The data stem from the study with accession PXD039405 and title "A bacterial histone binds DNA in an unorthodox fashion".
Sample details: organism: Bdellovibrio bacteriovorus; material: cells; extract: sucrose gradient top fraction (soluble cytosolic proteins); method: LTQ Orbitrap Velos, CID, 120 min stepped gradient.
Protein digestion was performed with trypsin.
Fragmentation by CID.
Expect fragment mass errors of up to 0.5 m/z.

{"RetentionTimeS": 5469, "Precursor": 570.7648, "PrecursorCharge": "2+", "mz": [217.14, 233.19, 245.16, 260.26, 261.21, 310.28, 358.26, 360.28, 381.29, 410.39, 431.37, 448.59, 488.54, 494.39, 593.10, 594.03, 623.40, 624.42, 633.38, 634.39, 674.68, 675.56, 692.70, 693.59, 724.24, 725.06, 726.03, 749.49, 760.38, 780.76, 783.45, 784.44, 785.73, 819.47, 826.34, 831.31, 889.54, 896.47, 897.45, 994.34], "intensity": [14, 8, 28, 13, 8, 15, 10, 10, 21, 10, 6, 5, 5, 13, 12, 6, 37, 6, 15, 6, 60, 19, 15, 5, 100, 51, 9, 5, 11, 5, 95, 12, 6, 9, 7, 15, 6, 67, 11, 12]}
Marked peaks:
m/z 310.28: y2
m/z 381.29: y3
m/z 494.39: y4
m/z 623.40: y5
m/z 783.45: y6
m/z 896.47: y7
m/z 245.16: b2
m/z 358.26: b3
m/z 760.38: b6
m/z 831.31: b7
m/z 994.34: b8
m/z 217.14: a2
m/z 624.42: y5 13C
m/z 784.44: y6 13C
m/z 897.45: y7 13C
Match: DELC(+57.02)ELAYK - 99%
Modifications: carbamidomethylation on C4 | Theoretical neutral mass: 1139.5169 Da | Precursor error: -1.6 ppm | Bonds covered: 7 of 8 | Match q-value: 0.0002 | Neutral mass: 1139.515 Da | Order not shown by the fragments: D1-E2